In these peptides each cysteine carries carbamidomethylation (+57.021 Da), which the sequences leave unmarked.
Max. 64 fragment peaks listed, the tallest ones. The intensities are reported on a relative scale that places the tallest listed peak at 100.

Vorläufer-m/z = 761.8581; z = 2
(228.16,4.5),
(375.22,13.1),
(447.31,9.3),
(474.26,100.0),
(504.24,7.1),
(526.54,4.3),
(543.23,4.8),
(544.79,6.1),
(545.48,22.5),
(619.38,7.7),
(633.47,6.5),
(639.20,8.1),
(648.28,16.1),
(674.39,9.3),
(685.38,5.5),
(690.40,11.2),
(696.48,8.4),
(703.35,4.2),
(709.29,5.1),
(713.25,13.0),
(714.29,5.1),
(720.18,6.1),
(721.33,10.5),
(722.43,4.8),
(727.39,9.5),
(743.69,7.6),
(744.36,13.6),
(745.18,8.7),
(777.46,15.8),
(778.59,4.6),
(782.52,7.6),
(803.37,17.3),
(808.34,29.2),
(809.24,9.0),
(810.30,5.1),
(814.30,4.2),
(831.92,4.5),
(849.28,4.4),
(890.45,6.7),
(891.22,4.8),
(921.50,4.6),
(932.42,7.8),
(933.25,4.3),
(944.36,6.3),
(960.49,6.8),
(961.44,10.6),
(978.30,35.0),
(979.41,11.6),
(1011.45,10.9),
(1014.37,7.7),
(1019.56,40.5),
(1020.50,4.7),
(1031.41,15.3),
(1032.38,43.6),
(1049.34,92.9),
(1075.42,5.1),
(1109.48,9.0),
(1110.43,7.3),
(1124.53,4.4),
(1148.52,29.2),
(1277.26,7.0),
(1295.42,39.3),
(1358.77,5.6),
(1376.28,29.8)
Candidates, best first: {"NLFESEEEAPMVK": "firm"}
Modifications: none
Formula: C66H103N15O24S
Calculated monoisotopic mass: 1521.7021 Da
Precursor error: -0.3 ppm
Matched intensity: 62%
Bonds covered: 8 of 12
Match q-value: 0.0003
Observed mass: 1521.702 Da
Residues the ladder does not order: N1-L2, P10-K13
Explained peaks: 375.22 b3, 474.26 y4, 504.24 b4, 545.48 y5, 648.28 y11++, 674.39 y6, 703.35 b6-NH3, 720.18 b6, 803.37 y7, 849.28 b7, 932.42 y8, 933.25 y8 M+1, 960.49 b8-H2O, 961.44 b8-NH3, 978.30 b8, 979.41 b8 M+1, 1019.56 y9, 1020.50 y9 M+1, 1031.41 b9-H2O, 1032.38 b9-NH3, 1049.34 b9, 1148.52 y10, 1295.42 y11, 1358.77 b12-H2O

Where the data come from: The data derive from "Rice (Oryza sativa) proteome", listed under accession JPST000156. The biological material was derived from Oryza sativa. The sample: material: undifferentiated cultured cells; extract: tryptic digest. Protease for the digest: trypsin. Mass spectrometer used: LTQ Orbitrap. Expect fragment mass errors of up to 0.5 m/z.